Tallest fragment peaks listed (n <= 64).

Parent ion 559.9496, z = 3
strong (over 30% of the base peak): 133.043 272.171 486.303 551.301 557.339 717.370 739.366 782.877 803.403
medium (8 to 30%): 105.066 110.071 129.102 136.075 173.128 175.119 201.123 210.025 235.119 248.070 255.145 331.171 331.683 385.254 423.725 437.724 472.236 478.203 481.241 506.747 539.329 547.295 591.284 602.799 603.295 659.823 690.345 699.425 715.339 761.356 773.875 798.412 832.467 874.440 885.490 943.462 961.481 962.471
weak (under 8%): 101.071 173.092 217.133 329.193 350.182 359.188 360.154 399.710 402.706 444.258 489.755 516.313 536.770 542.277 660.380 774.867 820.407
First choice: LSSRPFDASC(cam)ATLPR
Posterior probability: 0.99
Modifications: carbamidomethylation on C10; Calculated monoisotopic mass: 1676.8304 Da; Mass error: -2.1 ppm; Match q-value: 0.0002; Protein match: Kelch motif domain-containing protein (BN1205_072700, B9QAT4); Location: 224-238; Stretches of unproven order: S3-R4, P5-D7
Matched peaks: [(175.119, "y1"), (272.171, "y2"), (385.254, "y3"), (486.303, "y4"), (557.339, "y5"), (717.370, "y6"), (359.188, "y6(2+)"), (402.706, "y7(2+)"), (739.366, "y13(2+)"), (782.877, "y14(2+)"), (201.123, "b2"), (444.258, "b4"), (803.403, "b7"), (874.440, "b8"), (437.724, "b8(2+)"), (961.481, "b9"), (481.241, "b9(2+)"), (255.145, "y2-17"), (539.329, "y5-18"), (350.182, "y6-18(2+)"), (773.875, "y14-18(2+)"), (943.462, "b9-18"), (472.236, "b9-18(2+)"), (173.128, "a2"), (173.092, "int(AT)"), (248.070, "int(SC(cam))"), (331.171, "int(SSR)"), (360.154, "int(PFD)"), (133.043, "Imm-C(cam)")]

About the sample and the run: In terms of species, the sample is from Toxoplasma gondii RH. Sample details: strain: RH Δku80 TATi; material: tachyzoites; treatment: biotin; dose: 150 µM; time: 24 h; medium: ED1 medium in human foreskin fibroblasts; extract: streptavidin pulldown. Proteins were cut into peptides with trypsin. What were the spectra measured on? Q Exactive.